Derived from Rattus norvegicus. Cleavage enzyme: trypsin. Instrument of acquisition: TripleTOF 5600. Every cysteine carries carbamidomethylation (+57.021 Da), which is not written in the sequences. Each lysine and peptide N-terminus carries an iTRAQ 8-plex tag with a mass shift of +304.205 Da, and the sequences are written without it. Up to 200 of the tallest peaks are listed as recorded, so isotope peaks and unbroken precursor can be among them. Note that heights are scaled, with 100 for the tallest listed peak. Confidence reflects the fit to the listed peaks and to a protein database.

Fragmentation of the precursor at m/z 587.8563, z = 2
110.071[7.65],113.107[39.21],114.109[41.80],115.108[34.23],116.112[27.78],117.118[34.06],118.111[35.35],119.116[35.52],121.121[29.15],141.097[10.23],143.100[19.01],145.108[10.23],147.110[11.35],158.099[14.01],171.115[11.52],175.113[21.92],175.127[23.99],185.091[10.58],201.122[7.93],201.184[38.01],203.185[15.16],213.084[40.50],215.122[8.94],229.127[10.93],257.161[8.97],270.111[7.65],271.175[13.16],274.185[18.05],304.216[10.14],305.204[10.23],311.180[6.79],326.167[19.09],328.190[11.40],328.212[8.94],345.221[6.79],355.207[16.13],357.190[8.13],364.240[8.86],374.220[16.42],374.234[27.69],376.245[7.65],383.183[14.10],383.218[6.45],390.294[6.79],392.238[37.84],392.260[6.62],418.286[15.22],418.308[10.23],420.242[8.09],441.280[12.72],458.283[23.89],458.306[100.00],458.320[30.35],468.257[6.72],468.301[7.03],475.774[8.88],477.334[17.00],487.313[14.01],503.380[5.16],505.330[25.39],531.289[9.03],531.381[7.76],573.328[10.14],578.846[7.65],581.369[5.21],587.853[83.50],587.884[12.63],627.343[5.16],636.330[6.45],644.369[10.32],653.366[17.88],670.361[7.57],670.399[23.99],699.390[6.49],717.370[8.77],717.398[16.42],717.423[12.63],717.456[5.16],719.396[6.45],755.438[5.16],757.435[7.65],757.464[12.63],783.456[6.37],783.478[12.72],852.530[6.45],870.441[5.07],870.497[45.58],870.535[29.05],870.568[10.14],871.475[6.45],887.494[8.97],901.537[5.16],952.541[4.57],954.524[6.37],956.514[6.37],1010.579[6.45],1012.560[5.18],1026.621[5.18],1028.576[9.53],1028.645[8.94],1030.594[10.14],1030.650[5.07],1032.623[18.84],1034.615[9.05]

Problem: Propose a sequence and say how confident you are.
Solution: SLPDLGLR
Reliability: firm

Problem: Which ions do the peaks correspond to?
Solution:
| m/z | ion |
|---|---|
| 458.306 | y4 |
| 587.853 | precursor^2 |
| 114.109 | tag reporter |
| 113.107 | tag reporter |
| 392.238 | b1 |
| 119.116 | tag reporter |
| 118.111 | tag reporter |
| 115.108 | tag reporter |
| 117.118 | tag reporter |
| 121.121 | tag reporter |
| 116.112 | tag reporter |
| 505.330 | b2 |
| 670.399 | y6 |
| 326.167 | LPD internal |
| 653.366 | y6-NH3 |
| 477.334 | a2 |
| 717.398 | b4 |
| 487.313 | b2-H2O |
| 271.175 | y2-NH3 |
| 441.280 | y4-NH3 |
| 783.478 | y7 |
| 328.190 | y3-NH3 |
| 573.328 | y5 |
| 887.494 | b6 |
| 364.240 | a1 |
| 578.846 | precursor-H2O^2 |
| 345.221 | y3 |
| 699.390 | b4-H2O |

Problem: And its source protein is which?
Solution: Pyruvate carboxylase, mitochondrial (Pc, P52873), residues 356 to 363.

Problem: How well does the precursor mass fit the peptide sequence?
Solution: The computed m/z is 587.8585; the error is therefore -3.7 ppm.